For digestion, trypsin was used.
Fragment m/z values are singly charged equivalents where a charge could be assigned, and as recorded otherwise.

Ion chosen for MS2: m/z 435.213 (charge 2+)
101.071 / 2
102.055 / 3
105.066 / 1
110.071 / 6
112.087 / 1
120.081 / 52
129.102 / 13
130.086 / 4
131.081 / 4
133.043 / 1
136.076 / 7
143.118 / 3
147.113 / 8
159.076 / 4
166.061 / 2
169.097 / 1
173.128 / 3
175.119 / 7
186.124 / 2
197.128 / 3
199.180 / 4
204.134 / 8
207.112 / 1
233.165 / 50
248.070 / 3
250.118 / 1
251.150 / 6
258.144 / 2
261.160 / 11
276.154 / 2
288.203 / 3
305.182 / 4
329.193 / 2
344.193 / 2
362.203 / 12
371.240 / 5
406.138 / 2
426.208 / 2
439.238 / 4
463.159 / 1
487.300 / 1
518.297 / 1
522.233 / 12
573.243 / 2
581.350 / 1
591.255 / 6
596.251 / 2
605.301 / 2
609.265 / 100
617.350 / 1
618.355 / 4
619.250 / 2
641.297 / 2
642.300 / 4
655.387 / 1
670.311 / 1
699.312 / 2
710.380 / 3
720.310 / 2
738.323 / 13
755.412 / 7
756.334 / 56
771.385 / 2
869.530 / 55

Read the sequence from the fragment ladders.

Precursor m/z 435.213, charge 2+, neutral mass 868.411 Da.

y series read C-terminus first; origin at water plus a proton (19.018):
y1 147.113: +128.095 = K
y2 204.134: +57.021 = G
y3 305.182: +101.048 = T
y4 362.203: +57.021 = G
y5 522.233: +160.030 = C(+57.02)
y6 609.265: +87.032 = S
y7 756.334: +147.069 = F
What remains between the final y ion and the whole peptide (MH+)? 113.08 = L/I

Peptide: LFSC(+57.02)GTGK | calculated mass: 868.411 Da. Telling L from I takes more than these masses.

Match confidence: 99%
Peak labels:
y_6: 609.265
y_7: 756.334
imm(F): 120.081
a_2: 233.165
y_1-H2O: 129.102
y_7-H2O: 738.323
y_4: 362.203
y_5: 522.233
b_2: 261.160
y_1: 147.113
y_2: 204.134
y_6-H2O: 591.255
y_3: 305.182
int GT: 159.076
int GT-CO: 131.081
y_1-NH3: 130.086
int SC(+57.02): 248.070
int SC(+57.02)GT: 406.138
parent-H2O++: 426.208
y_2-H2O: 186.124
y_4-H2O: 344.193
imm(C(cam)): 133.043